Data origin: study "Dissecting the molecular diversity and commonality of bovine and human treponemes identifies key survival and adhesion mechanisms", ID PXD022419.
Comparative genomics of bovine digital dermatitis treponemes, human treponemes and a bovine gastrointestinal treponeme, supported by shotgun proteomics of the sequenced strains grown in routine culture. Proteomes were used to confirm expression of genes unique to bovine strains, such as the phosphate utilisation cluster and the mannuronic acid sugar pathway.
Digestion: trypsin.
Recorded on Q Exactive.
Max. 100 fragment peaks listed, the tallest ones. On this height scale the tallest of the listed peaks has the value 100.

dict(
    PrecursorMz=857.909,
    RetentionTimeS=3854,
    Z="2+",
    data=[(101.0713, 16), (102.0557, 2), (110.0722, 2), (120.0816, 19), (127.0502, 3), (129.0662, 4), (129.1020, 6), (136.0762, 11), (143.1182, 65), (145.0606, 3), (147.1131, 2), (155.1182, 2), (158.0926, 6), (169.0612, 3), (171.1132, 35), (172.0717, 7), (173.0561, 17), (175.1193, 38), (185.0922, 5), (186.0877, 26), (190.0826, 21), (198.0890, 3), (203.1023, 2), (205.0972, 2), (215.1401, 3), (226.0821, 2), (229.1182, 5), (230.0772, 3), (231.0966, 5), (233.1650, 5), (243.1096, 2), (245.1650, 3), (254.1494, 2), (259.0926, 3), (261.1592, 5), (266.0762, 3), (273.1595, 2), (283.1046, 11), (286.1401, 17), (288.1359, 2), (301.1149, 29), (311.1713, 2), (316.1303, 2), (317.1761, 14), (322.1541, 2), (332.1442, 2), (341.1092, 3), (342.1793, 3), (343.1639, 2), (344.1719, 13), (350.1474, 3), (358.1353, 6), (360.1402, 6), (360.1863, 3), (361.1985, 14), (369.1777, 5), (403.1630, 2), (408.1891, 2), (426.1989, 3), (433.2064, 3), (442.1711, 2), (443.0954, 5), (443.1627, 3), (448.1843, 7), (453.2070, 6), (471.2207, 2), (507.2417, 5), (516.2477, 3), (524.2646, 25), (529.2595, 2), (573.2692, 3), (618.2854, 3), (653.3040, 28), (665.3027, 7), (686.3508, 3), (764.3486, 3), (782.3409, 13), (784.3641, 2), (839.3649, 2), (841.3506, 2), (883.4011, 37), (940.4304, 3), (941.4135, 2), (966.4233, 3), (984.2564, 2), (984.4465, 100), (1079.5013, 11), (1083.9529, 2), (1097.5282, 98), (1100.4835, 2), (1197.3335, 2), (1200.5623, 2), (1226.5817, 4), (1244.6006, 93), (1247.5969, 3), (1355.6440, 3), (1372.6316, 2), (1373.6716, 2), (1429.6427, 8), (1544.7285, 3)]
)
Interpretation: GLN(deam)GQFLTTEEYWR
Est. probability: 0.99
Bonds covered: 12 of 13
Residues the ladder does not order: G1-L2
Fragment ions:
175.1193	y1 +R
361.1985	y2 +W
524.2646	y3 +Y
653.3040	y4 +E
782.3409	y5 +E
883.4011	y6 +T
984.4465	y7 +T
1097.5282	y8 +L
1244.6006	y9 +F
1544.7285	y12 +N(deam)GQ
171.1132	b2 +GL
286.1401	b3 +N(deam)
343.1639	b4 +G
471.2207	b5 +Q
618.2854	b6 +F
158.0926	y1-NH3
344.1719	y2-NH3
507.2417	y3-NH3
764.3486	y5-H2O
966.4233	y7-H2O
1079.5013	y8-H2O
1226.5817	y9-H2O
1355.6440	y10-NH3
453.2070	b5-H2O
143.1182	a2
145.0606	internal-N(deam)G-CO
173.0561	internal-N(deam)G
185.0922	internal-TT-H2O
186.0877	internal-GQ
203.1023	internal-TT
215.1401	internal-LT
229.1182	internal-LN(deam)
231.0966	internal-TE
233.1650	internal-FL-CO
259.0926	internal-EE
261.1592	internal-FL
301.1149	internal-N(deam)GQ
332.1442	internal-TTE
360.1402	internal-TEE
448.1843	internal-N(deam)GQF
101.0713	Q immonium
102.0557	E immonium
120.0816	F immonium
136.0762	Y immonium